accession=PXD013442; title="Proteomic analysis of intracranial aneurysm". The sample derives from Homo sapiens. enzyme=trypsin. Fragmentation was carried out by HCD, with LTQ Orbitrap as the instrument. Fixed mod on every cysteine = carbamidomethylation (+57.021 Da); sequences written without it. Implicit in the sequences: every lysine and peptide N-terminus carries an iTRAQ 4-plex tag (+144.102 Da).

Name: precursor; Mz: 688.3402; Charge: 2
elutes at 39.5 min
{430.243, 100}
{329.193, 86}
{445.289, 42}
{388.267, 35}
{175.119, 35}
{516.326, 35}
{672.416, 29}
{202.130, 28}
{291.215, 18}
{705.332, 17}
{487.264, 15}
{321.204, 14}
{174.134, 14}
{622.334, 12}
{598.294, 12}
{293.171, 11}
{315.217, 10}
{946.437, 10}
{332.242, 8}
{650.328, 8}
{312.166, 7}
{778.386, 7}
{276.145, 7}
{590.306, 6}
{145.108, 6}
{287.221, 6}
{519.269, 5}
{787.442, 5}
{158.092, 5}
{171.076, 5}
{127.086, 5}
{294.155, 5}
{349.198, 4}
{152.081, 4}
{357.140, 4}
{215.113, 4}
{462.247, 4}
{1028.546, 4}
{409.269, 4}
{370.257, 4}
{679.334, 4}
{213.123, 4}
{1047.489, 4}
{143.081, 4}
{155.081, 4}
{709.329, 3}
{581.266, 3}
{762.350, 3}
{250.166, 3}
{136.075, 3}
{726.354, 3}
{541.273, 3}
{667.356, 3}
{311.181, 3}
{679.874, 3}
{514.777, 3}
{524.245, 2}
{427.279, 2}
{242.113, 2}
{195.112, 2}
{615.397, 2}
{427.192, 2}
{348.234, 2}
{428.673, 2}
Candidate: GLDGYQGPDGPR (99%)
Modified residues: only the fixed ones | Monoisotopic mass: 1374.6650 Da | Error: +0.6 ppm | Share of listed intensity explained: 56% | Neutral mass: 1374.666 Da | Residues the ladder does not order: P8-D9, G10-P11
Peaks accounted for:
  175.119 y1
  329.193 y3
  541.273 y5
  598.294 y6
  726.354 y7
  946.437 y9
  202.130 b1
  315.217 b2
  430.243 b3
  487.264 b4
  650.328 b5
  778.386 b6
  1047.489 b9
  158.092 y1-NH3
  311.181 y3-H2O
  312.166 y3-NH3
  427.192 y4-NH3
  524.245 y5-NH3
  581.266 y6-NH3
  709.329 y7-NH3
  174.134 a1
  287.221 a2
  622.334 a5
  679.334 p-H2O^2
  127.086 GP-CO internal
  155.081 GP internal
  136.075 immonium Y
  145.108 cleaved tag